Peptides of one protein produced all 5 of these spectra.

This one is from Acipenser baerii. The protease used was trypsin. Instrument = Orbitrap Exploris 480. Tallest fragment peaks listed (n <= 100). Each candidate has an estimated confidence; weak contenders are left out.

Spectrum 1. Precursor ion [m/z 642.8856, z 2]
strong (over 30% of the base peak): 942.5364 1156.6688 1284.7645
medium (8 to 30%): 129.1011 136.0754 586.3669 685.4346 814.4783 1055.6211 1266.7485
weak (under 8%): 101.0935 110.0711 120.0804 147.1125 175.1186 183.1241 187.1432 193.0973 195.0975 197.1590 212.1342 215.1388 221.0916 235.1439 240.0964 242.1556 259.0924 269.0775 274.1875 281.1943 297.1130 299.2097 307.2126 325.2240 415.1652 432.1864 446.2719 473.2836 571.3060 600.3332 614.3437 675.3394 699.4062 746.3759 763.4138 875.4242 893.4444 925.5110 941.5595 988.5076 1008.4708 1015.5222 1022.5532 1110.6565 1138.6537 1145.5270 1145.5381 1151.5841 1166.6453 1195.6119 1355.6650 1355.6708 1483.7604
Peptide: KTIQEVLQAVR, 0.99
Assigned peaks: 1284.7645 (precursor); 942.5364 (y(8)); 1156.6688 (y(10)); 1055.6211 (y(9)); 814.4783 (y(7)); 685.4346 (y(6)); 586.3669 (y(5)); 175.1186 (y(1)); 1138.6537 (y(10)-H2O); 473.2836 (y(4)); 925.5110 (y(8)-NH3); 699.4062 (b(6)); 600.3332 (b(5)); 325.2240 (b(3)-H2O); 1110.6565 (b(10)); 274.1875 (y(2))

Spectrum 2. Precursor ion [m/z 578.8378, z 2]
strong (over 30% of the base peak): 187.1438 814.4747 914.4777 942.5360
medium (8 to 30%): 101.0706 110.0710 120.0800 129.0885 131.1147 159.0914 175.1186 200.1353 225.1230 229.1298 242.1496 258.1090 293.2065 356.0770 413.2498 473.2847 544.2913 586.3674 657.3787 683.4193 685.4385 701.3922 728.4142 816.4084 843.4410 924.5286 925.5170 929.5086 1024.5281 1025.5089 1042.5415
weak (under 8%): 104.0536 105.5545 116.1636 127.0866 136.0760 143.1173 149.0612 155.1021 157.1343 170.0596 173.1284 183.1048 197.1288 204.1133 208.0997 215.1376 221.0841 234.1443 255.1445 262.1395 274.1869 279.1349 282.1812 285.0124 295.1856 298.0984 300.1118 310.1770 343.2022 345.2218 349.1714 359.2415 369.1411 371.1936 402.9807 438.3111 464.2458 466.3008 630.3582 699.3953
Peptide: TIQEVLQAVR, 0.99
Assigned peaks: 187.1438 (a(2)); 942.5360 (y(8)); 814.4747 (y(7)); 924.5286 (y(8)-H2O); 586.3674 (y(5)); 685.4385 (y(6)); 101.0706 (imm Q); 925.5170 (y(8)-NH3); 473.2847 (y(4)); 175.1186 (y(1)); 345.2218 (y(3)); 215.1376 (b(2)); 343.2022 (b(3)); 197.1288 (b(2)-H2O); 371.1936 (internal IQE); 274.1869 (y(2))

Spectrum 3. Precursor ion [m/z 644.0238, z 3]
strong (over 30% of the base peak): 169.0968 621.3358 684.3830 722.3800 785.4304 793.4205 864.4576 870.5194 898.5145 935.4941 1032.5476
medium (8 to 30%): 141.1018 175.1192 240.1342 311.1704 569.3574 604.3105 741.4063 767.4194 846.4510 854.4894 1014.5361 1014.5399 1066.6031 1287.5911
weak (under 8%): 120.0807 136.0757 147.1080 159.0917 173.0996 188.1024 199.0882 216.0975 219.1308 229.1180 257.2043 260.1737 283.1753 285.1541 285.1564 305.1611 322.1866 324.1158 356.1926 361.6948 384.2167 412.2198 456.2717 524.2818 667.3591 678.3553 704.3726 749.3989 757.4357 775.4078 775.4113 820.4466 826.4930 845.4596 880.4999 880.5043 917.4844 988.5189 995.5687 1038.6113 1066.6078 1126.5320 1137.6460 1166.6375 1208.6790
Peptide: RWILDTLPAAATPTTFR, 0.99
Assigned peaks: 898.5145 (b(7)); 1032.5476 (y(10)); 785.4304 (b(6)); 621.3358 (y(5)); 870.5194 (a(7)); 864.4576 (y(8)); 684.3830 (b(5)); 793.4205 (y(7)); 935.4941 (y(9)); 722.3800 (y(6)); 169.0968 (internal PA); 767.4194 (b(6)-H2O); 240.1342 (internal PAA); 141.1018 (internal PA-CO); 311.1704 (y(5)(2+)); 1066.6031 (b(9)); 846.4510 (y(8)-H2O); 1014.5361 (y(10)-H2O); 569.3574 (b(4)); 604.3105 (y(5)-NH3); 175.1192 (y(1)); 775.4113 (y(7)-H2O); 524.2818 (y(4)); 917.4844 (y(9)-H2O); 995.5687 (b(8)); 456.2717 (b(3)); 757.4357 (a(6)); 1137.6460 (b(10)); 412.2198 (internal PAAAT); 1038.6113 (a(9)); 880.5043 (b(7)-H2O); 384.2167 (b(6)-H2O(2+)); 667.3591 (b(5)-NH3); 1208.6790 (b(11)); 704.3726 (y(6)-H2O); 120.0807 (imm F); 159.0917 (imm W); 361.6948 (y(6)(2+)); 229.1180 (internal LD); 322.1866 (y(2)); 305.1611 (y(2)-NH3)

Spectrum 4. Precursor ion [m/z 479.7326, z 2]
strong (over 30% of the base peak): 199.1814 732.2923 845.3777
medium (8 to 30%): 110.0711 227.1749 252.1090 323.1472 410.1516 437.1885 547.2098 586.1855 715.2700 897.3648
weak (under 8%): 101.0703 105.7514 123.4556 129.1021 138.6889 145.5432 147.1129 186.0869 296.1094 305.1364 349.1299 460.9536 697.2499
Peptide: IIGQHNC(+45.99)K, 0.99
Assigned peaks: 732.2923 (y(6)); 199.1814 (a(2)); 845.3777 (y(7)); 547.2098 (y(4)); 410.1516 (y(3)); 437.1885 (internal GQHN); 715.2700 (y(6)-NH3); 252.1090 (internal HN); 323.1472 (internal GQH); 110.0711 (imm H); 227.1749 (b(2)); 129.1021 (y(1)-H2O); 147.1129 (y(1)); 186.0869 (internal GQ); 296.1094 (y(2)); 101.0703 (imm Q)

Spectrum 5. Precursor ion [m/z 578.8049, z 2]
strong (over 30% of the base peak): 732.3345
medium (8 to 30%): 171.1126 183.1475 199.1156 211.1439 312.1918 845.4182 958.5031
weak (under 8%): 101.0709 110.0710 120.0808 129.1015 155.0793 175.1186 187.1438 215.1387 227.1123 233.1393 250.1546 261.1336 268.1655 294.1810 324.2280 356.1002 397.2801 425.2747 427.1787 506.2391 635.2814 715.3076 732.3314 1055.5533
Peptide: TPLLPEEAMR, 0.99
Assigned peaks: 732.3345 (y(6)); 845.4182 (y(7)); 312.1918 (b(3)); 958.5031 (y(8)); 211.1439 (internal PL); 171.1126 (a(2)); 183.1475 (internal PL-CO); 506.2391 (y(4)); 294.1810 (b(3)-H2O); 425.2747 (b(4)); 175.1186 (y(1)); 324.2280 (internal PLL); 715.3076 (y(6)-NH3); 397.2801 (a(4)); 1055.5533 (y(9)); 635.2814 (y(5)); 427.1787 (internal PEEA)

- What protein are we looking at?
  Vitellogenin (EOD39_13742, A0A662YPA3, Acipenser ruthenus).